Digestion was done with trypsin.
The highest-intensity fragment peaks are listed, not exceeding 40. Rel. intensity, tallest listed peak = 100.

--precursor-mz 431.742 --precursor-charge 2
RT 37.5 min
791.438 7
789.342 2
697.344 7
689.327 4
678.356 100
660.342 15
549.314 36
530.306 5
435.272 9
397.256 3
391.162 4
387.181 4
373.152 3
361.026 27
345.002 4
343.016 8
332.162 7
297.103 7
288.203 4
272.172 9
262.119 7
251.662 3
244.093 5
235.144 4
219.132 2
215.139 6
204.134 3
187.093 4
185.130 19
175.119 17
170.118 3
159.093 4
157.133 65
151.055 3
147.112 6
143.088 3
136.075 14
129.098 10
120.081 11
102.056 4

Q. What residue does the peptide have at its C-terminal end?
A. Arginine, written R.

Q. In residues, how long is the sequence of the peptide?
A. Residues: 7.

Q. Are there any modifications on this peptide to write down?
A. None to report.

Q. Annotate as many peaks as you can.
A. 102.056 immonium E, 120.081 immonium F, 157.133 a2, 175.119 y1, 185.130 b2, 244.093 int(EN), 262.119 int(NF), 288.203 y2, 373.152 int(ENF-H2O), 391.162 int(ENF), 435.272 y3, 549.314 y4, 660.342 y5-H2O, 678.356 y5, 791.438 y6

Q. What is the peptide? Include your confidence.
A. ALENFLR (near certain, 99%)

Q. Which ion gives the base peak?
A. The m/z 678.356 peak is y5, meaning the last 5 residues (ENFLR), charge 1+.

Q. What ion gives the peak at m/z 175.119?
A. For m/z 175.119, the assignment is y1: the last residue (R), charge 1+.